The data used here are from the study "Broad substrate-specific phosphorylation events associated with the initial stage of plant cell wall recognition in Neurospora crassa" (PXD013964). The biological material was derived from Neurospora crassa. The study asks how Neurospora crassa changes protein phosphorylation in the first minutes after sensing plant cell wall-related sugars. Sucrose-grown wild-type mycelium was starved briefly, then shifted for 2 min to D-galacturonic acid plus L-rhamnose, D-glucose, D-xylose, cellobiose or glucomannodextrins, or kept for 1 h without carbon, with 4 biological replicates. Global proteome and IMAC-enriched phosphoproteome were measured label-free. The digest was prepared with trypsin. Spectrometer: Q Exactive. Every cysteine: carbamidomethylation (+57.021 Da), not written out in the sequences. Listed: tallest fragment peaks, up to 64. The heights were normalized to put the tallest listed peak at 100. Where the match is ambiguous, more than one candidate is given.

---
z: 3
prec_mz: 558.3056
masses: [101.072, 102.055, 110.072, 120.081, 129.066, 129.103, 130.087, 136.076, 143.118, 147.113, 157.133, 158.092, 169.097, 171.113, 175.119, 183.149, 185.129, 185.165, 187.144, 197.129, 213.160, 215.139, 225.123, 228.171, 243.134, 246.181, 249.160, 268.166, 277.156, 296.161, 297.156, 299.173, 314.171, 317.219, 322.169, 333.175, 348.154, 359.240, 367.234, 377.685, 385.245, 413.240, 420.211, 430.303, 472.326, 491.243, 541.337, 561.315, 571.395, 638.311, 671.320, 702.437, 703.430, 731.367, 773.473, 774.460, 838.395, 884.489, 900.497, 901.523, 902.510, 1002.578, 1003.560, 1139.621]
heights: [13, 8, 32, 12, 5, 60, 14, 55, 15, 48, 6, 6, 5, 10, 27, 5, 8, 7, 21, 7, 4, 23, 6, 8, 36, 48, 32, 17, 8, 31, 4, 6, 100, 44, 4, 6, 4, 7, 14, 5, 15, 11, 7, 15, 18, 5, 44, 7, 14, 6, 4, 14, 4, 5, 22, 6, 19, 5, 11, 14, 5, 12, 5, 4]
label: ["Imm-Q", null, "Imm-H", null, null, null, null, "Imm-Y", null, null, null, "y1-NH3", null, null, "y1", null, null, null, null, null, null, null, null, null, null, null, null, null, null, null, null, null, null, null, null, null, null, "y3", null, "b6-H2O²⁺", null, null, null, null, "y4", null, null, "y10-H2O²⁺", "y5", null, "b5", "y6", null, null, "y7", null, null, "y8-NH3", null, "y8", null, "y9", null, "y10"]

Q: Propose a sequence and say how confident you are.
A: KYNQHTQAMVLAIR
ID confidence: 0.99

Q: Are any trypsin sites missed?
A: 1 found, after K1.

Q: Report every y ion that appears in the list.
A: y1, y3, y4, y5, y6, y7, y8, y9 and y10.

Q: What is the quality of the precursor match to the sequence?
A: Taking 558.3032 as the calculated m/z, the error equals +4.2 ppm.